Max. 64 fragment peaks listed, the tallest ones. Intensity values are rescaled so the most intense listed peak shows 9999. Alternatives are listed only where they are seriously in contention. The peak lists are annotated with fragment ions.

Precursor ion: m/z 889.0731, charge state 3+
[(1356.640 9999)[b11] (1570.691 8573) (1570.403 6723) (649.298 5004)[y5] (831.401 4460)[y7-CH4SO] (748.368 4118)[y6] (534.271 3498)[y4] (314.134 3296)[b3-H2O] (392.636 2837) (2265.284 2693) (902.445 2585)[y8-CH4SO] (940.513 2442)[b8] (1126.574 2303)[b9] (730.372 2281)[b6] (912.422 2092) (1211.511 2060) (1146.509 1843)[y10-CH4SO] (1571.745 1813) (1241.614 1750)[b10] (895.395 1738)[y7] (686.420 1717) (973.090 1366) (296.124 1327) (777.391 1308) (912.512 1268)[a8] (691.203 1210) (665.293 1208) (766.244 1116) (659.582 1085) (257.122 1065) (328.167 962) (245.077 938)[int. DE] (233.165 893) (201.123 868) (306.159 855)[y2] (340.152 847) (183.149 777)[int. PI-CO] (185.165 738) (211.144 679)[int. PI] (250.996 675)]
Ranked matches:
1. (ac)-TSTIERPIWDDVDEAM(ox)VDEVMR, 0.90
Modified residues: acetylation on the N-terminus and oxidation on M16 | Precursor error: -2.7 ppm | Explained intensity: 54% | Bonds covered: 10 of 21 | Source protein: 26S protease regulatory subunit 6a, putative (G4M0R9) | Location: 2-23 | Species: Schistosoma mansoni | Measured neutral mass: 2664.197 Da | Order not fixed by the main ion series: T1-R6, P7-I8, V12-A15, E19-V20, M21-R22

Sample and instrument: The sample under study is from Schistosoma mansoni. Conditions of this sample: material: esophageal fragment; time: adult, 45 days after mouse infection. The digestion used trypsin.